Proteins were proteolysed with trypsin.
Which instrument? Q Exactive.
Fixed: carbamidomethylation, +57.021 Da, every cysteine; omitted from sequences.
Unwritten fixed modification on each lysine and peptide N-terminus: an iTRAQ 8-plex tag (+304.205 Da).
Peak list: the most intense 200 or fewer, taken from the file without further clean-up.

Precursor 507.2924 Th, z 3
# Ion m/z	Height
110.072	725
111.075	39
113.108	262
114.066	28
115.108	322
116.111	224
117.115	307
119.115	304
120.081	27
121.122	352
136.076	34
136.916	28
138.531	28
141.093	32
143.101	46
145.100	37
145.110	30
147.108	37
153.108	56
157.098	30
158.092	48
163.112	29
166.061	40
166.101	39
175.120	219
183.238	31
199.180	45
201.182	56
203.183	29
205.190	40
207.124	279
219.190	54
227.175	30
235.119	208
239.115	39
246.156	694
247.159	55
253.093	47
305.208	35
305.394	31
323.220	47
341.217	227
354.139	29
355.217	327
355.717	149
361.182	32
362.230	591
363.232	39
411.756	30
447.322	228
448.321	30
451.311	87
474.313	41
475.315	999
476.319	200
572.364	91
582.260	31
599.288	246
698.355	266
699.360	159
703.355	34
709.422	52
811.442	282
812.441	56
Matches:
- GIPHLVTHDAR 99%
PTMs: only the fixed ones
Elemental formula: C60[13C]7H110N21[15N]O18
Precursor error: -1.3 ppm
Share of listed intensity explained: 86%
Bonds covered: 9 of 10
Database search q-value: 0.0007
Peak identities:
110.072: Imm-H
111.075: Imm-H iso1
113.108: reporter ion
115.108: reporter ion
116.111: reporter ion
117.115: reporter ion
119.115: reporter ion
121.122: reporter ion
158.092: y1-NH3
175.120: y1
207.124: PH-CO internal
235.119: PH internal
239.115: TH internal
246.156: y2
247.159: y2 iso1
253.093: HD internal
354.139: THD internal
355.217: b4++
355.717: b4++ iso1
361.182: y3
362.230: b1
363.232: b1 iso1
411.756: b5++
447.322: a2
448.321: a2 iso1
475.315: b2
476.319: b2 iso1
572.364: b3
582.260: y5-NH3
599.288: y5
698.355: y6
699.360: y6 iso1
709.422: b4
811.442: y7
812.441: y7 iso1